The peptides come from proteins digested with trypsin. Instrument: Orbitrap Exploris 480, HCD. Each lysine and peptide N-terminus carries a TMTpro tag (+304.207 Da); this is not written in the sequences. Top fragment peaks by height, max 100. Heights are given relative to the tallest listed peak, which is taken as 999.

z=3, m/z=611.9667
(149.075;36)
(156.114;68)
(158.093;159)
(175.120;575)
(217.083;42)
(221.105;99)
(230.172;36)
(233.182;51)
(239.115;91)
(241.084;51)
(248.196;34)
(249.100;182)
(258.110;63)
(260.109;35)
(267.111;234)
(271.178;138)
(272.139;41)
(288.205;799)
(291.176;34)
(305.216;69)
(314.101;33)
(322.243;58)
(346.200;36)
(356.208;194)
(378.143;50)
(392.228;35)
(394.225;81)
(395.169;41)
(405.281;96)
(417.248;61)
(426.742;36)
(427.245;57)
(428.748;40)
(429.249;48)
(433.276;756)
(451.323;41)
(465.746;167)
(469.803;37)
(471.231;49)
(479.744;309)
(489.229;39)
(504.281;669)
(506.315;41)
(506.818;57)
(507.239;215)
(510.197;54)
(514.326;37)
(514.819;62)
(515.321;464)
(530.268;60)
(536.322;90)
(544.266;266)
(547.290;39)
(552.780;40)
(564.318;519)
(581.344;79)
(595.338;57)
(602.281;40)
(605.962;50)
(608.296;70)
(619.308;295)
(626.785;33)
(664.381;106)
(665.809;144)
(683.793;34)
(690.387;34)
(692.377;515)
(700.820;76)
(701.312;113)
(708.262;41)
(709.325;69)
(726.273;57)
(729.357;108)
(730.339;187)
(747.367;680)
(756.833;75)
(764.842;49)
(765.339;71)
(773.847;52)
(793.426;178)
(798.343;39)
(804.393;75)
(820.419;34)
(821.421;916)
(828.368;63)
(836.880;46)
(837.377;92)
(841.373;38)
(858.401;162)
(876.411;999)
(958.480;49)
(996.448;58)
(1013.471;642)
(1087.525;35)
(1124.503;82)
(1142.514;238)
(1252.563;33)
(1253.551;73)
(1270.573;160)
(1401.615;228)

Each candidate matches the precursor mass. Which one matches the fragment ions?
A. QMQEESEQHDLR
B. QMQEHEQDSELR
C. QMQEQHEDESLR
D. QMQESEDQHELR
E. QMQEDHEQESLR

Choice B (QMQEHEQDSELR).

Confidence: 0.99
Peak labels:
876.411  y7
821.421  b4
288.205  y2
433.276  b1
747.367  y6
504.281  y4
1013.471  y8
175.120  y1
564.318  b2
692.377  b3
479.744  b5(2+)
619.308  y5
544.266  b6(2+)
1142.514  y9
267.111  int EH
1401.615  y11
507.239  y8(2+)
730.339  y6-NH3
249.100  int EH-H2O
793.426  a4
858.401  y7-H2O
1270.573  y10
158.093  y1-NH3
665.809  b8(2+)
271.178  y2-NH3
701.312  y11(2+)
729.357  y6-H2O
664.381  a3
405.281  a1
239.115  int EH-CO
536.322  a2
1124.503  y9-H2O
804.393  b4-NH3
1253.551  y10-NH3
765.339  b10-NH3(2+)
608.296  b7(2+)
709.325  b9(2+)
305.216  tag ion
258.110  int QE
417.248  y3
996.448  y8-NH3
510.197  int HEQD
773.847  b10(2+)
605.962  precursor-H2O(3+)
471.231  b5-NH3(2+)
958.480  b5
764.842  b10-H2O(2+)
217.083  int SE
395.169  int QEH
602.281  y5-NH3
547.290  b2-NH3
260.109  int MQ
1087.525  b6
1252.563  y10-H2O
626.785  y10-H2O(2+)